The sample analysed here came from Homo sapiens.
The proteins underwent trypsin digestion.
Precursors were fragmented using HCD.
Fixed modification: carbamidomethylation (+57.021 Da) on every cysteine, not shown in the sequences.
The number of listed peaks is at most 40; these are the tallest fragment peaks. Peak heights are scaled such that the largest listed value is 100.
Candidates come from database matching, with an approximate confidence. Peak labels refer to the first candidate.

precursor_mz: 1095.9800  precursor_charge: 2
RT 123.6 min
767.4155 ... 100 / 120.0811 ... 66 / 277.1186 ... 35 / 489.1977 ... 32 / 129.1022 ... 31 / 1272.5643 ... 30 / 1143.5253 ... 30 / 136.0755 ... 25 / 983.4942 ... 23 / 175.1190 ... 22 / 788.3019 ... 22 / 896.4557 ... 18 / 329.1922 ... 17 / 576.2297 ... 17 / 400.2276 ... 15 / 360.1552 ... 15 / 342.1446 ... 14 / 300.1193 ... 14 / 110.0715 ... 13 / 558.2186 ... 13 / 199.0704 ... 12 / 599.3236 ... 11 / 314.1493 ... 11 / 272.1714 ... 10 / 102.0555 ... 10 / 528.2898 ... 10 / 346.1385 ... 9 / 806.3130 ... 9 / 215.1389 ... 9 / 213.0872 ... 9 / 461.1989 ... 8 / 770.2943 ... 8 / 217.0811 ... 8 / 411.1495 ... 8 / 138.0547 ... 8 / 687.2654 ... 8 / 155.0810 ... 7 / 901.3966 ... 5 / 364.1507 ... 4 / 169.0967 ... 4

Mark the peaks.
175.1190 y1, 272.1714 y2, 329.1922 y3, 400.2276 y4, 528.2898 y5, 599.3236 y6, 767.4155 y8, 896.4557 y9, 983.4942 y10, 1143.5253 y11, 1272.5643 y12, 213.0872 b2, 360.1552 b3, 489.1977 b4, 576.2297 b5, 806.3130 b7, 342.1446 b3-H2O, 558.2186 b5-H2O, 687.2654 b6-H2O, 788.3019 b7-H2O, 901.3966 b8-H2O, 155.0810 int. GP, 169.0967 int. PA, 199.0704 int. ES-H2O, 215.1389 int. TL, 217.0811 int. ES, 277.1186 int. FE, 346.1385 int. FES-H2O, 364.1507 int. FES, 102.0555 immonium E, 120.0811 immonium F

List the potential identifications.
[-17.0265]-QTFESETLECSEPAAQAGPR (very strong, 99%)

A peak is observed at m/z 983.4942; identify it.
m/z 983.4942 corresponds to y10, i.e. the last 10 residues (SEPAAQAGPR), charge 1+.

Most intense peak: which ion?
The peak at m/z 767.4155 is assigned to y8, which represents the last 8 residues (PAAQAGPR), charge 1+.

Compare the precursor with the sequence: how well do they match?
With a calculated m/z of 1095.9840, the error comes to -3.7 ppm.